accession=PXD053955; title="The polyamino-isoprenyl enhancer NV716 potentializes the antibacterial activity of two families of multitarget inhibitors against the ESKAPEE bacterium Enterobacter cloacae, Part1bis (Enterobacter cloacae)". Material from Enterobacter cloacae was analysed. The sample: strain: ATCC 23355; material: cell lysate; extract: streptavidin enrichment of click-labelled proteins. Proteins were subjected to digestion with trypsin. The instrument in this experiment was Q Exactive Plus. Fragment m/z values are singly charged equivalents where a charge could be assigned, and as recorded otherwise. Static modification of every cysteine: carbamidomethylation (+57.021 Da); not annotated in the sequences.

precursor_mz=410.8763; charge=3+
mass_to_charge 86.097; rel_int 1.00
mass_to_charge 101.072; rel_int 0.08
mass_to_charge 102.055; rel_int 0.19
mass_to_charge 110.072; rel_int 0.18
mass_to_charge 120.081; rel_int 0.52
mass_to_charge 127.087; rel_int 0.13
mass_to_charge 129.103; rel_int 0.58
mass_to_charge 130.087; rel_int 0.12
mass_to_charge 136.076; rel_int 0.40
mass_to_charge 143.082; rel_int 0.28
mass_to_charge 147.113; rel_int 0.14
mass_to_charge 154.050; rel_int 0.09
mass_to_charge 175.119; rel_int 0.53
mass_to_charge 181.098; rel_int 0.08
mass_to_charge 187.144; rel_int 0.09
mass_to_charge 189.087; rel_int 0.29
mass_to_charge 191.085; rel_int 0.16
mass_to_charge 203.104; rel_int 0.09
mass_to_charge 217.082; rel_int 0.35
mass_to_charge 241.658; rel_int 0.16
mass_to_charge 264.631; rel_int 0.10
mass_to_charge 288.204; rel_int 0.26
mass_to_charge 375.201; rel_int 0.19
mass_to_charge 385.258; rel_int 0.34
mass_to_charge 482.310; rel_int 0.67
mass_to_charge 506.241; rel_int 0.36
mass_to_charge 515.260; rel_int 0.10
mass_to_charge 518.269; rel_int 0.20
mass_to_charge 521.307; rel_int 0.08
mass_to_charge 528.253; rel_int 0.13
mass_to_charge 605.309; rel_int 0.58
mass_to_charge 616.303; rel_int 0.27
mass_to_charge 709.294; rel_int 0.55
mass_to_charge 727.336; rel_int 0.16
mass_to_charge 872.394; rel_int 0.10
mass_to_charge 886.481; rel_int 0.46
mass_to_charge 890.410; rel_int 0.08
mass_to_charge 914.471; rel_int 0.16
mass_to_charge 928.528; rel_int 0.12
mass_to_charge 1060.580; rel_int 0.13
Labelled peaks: 175.119 -> y1 +R, 288.204 -> y2 +I, 385.258 -> y3 +P, 482.310 -> y4 +P, 241.658 -> y4 2+, 86.097 -> L/I immonium, 101.072 -> Q immonium, 102.055 -> E immonium
Top hit: TM[+15.9949]KDQEPPIR - 90%
Formula: C51H87N15O18S
Error: -0.3 ppm
Residues the ladder does not order: T1-E6